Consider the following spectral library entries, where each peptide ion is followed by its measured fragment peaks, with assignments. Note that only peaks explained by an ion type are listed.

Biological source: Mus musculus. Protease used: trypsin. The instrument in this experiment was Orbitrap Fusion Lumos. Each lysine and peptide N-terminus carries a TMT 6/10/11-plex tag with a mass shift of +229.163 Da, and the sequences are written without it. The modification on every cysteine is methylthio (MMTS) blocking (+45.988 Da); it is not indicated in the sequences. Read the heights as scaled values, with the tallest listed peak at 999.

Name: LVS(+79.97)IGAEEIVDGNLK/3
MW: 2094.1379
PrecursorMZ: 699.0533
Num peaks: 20
102.0549 230 E immonium
230.1701 690 tag ion
376.2758 999 y1
442.3229 123 b2
489.3598 242 y2
511.3437 105 b3-H3PO4
603.4029 147 y3
624.4286 231 b4-H3PO4
660.4244 463 y4
681.4501 272 b5-H3PO4
752.4869 281 b6-H3PO4
758.4242 107 y5-NH3
775.4509 624 y5
779.4261 177 b5
850.4634 221 b6
874.5187 316 y6
881.5298 218 b7-H3PO4
979.5056 151 b7
1010.5714 405 b8-H3PO4
1108.5488 519 b8
Estimated confidence: very high

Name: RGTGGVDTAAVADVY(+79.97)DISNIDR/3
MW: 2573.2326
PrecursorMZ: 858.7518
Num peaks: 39
175.1189 231 y1
216.0420 37 Y(ph) immonium
230.1703 33 tag ion
286.1398 42 int. VAD
290.1458 61 y2
403.2300 161 y3
436.7431 802 b7(2+)
458.1324 60 int. DVY(+79.97)
478.2617 112 b8-H2O(2+)
487.2670 379 b8(2+)
513.7801 120 b9-H2O(2+)
517.2732 36 y4
522.7855 743 b9(2+)
549.2990 49 b10-H2O(2+)
558.3041 999 b10(2+)
573.1593 45 int. DVY(+79.97)D
604.3050 111 y5
607.8385 272 b11(2+)
641.3567 42 b5-NH3
643.3569 107 b12(2+)
691.8647 34 b13-H2O(2+)
700.8704 435 b13(2+)
717.3890 138 y6
832.4163 79 y7
855.4513 39 b7-NH3
872.4783 220 b7
929.4319 45 b16(2+)
973.5258 66 b8
1016.5676 81 a9
1044.5629 108 b9
1075.4447 144 y8
1087.6047 178 a10
1115.5996 298 b10
1174.5135 70 y9
1186.6725 77 a11
1214.6686 41 b11
1289.5388 60 y10
1360.5767 96 y11
1400.7302 42 b13
Estimated confidence: very high

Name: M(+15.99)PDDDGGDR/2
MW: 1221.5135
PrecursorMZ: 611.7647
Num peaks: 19
158.0924 16 y1-NH3
175.1189 105 y1
230.1702 67 tag ion
273.1194 15 y2-NH3
377.2057 40 b1
387.1624 14 y4-NH3
404.1889 211 y4
519.2159 97 y5
525.2873 49 b3-CH4SO
579.7649 999 prec-CH4SO(2+)
634.2427 70 y6
640.3142 82 b4-CH4SO
704.3123 11 b4
755.3410 120 b5-CH4SO
812.3615 10 b6-CH4SO
819.3392 16 b5
846.3221 108 y8
869.3838 17 b7-CH4SO
984.4098 72 b8-CH4SO
Estimated confidence: very high